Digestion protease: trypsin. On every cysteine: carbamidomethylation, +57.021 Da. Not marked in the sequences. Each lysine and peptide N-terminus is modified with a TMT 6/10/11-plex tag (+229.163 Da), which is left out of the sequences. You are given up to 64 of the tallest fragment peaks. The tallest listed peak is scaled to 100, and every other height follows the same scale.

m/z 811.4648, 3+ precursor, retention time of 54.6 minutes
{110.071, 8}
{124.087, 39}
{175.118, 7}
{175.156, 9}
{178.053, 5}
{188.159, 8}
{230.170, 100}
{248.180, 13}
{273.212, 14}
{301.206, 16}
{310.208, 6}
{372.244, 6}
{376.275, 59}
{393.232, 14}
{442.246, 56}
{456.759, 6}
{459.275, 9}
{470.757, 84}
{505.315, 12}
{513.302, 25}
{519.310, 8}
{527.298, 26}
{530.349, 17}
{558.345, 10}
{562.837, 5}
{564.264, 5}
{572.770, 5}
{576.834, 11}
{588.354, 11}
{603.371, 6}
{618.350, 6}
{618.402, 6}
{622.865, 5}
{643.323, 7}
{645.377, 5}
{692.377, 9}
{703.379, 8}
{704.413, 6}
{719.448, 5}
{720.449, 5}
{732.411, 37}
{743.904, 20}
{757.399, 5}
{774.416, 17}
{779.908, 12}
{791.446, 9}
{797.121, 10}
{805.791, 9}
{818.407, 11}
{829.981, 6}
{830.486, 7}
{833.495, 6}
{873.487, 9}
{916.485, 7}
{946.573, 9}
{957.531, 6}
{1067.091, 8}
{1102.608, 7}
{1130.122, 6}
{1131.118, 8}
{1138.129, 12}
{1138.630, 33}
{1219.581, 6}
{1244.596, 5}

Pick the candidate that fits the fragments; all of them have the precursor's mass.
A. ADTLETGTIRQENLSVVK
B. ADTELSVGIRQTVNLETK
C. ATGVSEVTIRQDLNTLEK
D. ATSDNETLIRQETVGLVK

Selected: C, ATGVSEVTIRQDLNTLEK. The matched b and y ions number 2 for A, 4 for B, 14 for C and 2 for D.

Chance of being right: 99%
Peak labels: y1 at 376.275, y2 at 505.315, y3 at 618.402, y4 at 719.448, y5 at 833.495, y6 at 946.573, y12^2 at 829.981, b1 at 301.206, b3 at 459.275, b4 at 558.345, b5 at 645.377, b6 at 774.416, b7 at 873.487, b12^2 at 743.904, b13-H2O^2 at 791.446, a1 at 273.212, a4 at 530.349, p-NH3^3 at 805.791, intact tag at 230.170, y12^2 isotope at 830.486